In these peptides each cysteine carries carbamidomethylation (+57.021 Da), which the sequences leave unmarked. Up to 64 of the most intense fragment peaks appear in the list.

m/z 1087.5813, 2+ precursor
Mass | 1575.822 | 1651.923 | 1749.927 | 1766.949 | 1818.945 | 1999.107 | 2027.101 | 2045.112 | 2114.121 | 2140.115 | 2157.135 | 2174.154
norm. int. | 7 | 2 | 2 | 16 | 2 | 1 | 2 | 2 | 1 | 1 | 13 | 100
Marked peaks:
  1575.822 y13
  1818.945 y15 +KD
  1651.923 b14
  1766.949 b15 +D
  2027.101 b17 +FL
  1749.927 b15-NH3
  1999.107 a17
  2174.154 prec
Match: LLEKDRQNRLGAKEDFLE, probability 90%
PTMs: none
Precursor error: -0.5 ppm
Matched intensity: 88%
Protein: Serine/threonine-protein kinase Sgk3 (SGK3, Q96BR1)
Position in protein: 395-412
Residues whose order the peaks leave open: L1-E3, K4-D5, R6-E14, F16-L17

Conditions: Species: Homo sapiens. Conditions of this sample: strain: HEK 293T cells (expression host); material: purified recombinant Sgk3 protein; extract: GluC digest. Protease: Glu-C. Tandem mass spectra were obtained on Q Exactive. The peak lists were processed by MaxQuant, which moves fragments of known charge to their 1+ m/z.